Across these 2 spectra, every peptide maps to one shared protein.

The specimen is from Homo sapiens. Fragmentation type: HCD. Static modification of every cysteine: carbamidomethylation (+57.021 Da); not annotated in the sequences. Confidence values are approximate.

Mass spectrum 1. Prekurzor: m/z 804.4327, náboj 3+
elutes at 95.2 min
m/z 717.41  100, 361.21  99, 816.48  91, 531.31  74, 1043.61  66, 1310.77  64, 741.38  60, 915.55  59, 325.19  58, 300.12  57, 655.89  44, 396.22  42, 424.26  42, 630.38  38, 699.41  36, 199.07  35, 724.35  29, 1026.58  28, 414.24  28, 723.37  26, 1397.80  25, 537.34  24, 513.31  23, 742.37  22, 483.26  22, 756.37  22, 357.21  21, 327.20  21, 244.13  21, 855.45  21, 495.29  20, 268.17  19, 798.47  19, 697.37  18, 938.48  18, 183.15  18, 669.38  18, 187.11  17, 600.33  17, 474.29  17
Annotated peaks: 187.11 internal VS; 199.07 b2-H2O; 244.13 internal KD; 268.17 internal PGI; 300.12 b3-H2O; 325.19 internal PLN; 327.20 internal LNV; 357.21 internal IKD; 361.21 y3; 414.24 internal QVVS; 424.26 internal PLNV; 474.29 y4; 495.29 internal PGIQV; 513.31 y5-H2O; 531.31 y5; 537.34 internal PLNVL; 630.38 y6; 655.89 y13²⁺; 697.37 internal PLNVLC; 699.41 y14²⁺; 717.41 y7; 723.37 b7-H2O; 724.35 b7-NH3; 741.38 b7; 798.47 y8-H2O; 816.48 y8; 915.55 y9; 1026.58 y10-NH3; 1043.61 y10; 1310.77 y13; 1397.80 y14
Candidate: DTTPLNVLCSPGIQVVSVGIKDV
Probability: 99%
Other candidates: none close

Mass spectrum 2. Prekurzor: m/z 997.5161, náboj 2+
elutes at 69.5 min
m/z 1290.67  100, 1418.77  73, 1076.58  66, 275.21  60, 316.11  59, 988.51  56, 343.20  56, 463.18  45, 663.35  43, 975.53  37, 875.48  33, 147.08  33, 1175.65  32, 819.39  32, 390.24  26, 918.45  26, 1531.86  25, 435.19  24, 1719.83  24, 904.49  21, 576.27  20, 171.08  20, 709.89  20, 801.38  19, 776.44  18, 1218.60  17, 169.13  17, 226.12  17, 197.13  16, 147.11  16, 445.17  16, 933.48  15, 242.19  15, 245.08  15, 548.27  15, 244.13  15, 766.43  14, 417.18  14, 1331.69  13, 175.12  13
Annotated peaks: 147.11 y1; 242.19 internal LK; 244.13 internal KN[Deamidated]; 245.08 b2; 275.21 y2; 316.11 b3; 343.20 internal KN[Deamidated]V; 390.24 y3; 435.19 a4; 445.17 b4-H2O; 463.18 b4; 548.27 a5; 576.27 b5; 663.35 y5; 709.89 y12²⁺; 766.43 y13²⁺; 776.44 y6; 801.38 b7-H2O; 819.39 b7; 875.48 y15²⁺; 904.49 y7; 918.45 b8; 975.53 y8; 988.51 prec-H2O²⁺; 1076.58 y9; 1175.65 y10; 1218.60 b11; 1290.67 y11; 1331.69 b12; 1418.77 y12; 1531.86 y13; 1719.83 b15
Candidate: EDAFLKN[Deamidated]VTAQICIDKK
Probability: 99%
Other candidates: none close

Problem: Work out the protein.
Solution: Collagen alpha-1(VI) chain (COL6A1, P12109).

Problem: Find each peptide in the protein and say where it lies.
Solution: DTTPLNVLCSPGIQVVSVGIKDV (737-759), EDAFLKNVTAQICIDKK (798-814).

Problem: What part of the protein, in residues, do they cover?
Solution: Residues covered: 40; residues in the protein: 1028; coverage: 4%.